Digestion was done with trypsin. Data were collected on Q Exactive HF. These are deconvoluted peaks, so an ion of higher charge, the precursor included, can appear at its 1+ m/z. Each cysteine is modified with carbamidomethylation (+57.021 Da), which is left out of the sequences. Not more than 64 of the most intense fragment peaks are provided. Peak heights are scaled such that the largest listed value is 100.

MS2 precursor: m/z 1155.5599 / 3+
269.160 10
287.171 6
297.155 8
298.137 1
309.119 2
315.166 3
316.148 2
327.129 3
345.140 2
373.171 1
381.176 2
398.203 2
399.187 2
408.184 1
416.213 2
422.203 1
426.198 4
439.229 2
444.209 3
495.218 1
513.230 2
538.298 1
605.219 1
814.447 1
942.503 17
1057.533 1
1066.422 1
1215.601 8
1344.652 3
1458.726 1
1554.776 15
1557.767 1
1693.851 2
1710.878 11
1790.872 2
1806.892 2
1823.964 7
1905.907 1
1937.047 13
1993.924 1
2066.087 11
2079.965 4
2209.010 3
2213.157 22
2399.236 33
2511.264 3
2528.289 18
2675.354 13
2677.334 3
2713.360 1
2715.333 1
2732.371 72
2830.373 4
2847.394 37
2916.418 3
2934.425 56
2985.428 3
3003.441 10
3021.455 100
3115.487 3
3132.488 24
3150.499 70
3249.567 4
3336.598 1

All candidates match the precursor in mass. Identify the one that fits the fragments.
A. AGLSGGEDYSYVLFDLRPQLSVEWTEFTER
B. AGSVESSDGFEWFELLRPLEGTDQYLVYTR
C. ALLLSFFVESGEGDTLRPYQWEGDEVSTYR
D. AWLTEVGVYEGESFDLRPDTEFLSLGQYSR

B - AGSVESSDGFEWFELLRPLEGTDQYLVYTR. Matched fragment ions of the b and y series: 2 for A, 26 for B, 1 for C and 0 for D.

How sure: 99%
Fragment assignments:
287.17: a4
297.16: b4-H2O
298.14: int(SVE-H2O)
315.17: b4
316.15: int(SVE)
327.13: int(TDQ-H2O)
345.14: int(TDQ)
373.17: int(GSVE)
416.21: a5
422.20: y3-NH3
426.20: b5-H2O
439.23: y3
444.21: b5
513.23: b6-H2O
538.30: y4
814.45: y6
942.50: y7
1057.53: y8
1066.42: b11
1215.60: y10
1344.65: y11
1554.78: y13
1693.85: y14-NH3
1710.88: y14
1823.96: y15
1937.05: y16
2066.09: y17
2213.16: y18
2399.24: y19
2511.26: y20-NH3
2528.29: y20
2675.35: y21
2715.33: y22-NH3
2732.37: y22
2830.37: y23-NH3
2847.39: y23
2916.42: y24-H2O
2934.43: y24
3003.44: y25-H2O
3021.46: y25
3132.49: y26-H2O
3150.50: y26
3249.57: y27
3336.60: y28